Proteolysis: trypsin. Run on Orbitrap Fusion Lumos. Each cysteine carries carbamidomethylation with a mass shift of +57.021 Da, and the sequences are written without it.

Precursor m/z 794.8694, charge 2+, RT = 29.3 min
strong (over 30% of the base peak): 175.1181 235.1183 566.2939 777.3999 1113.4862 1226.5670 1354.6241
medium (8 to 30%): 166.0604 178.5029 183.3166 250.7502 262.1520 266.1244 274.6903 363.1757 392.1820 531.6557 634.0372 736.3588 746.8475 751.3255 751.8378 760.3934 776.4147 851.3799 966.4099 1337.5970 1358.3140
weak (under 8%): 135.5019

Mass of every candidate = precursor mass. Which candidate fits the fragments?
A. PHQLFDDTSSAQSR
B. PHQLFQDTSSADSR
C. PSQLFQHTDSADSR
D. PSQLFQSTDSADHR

Answer: A
Matched b and y ion counts: 10 for A, 8 for B, 3 for C and 1 for D.

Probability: 0.99
Peaks accounted for:
- 175.1181: y_1
- 235.1183: b_2
- 262.1520: y_2
- 266.1244: internal HQ
- 363.1757: b_3
- 736.3588: y_7
- 851.3799: y_8
- 966.4099: y_9
- 1113.4862: y_10
- 1226.5670: y_11
- 1337.5970: y_12-17
- 1354.6241: y_12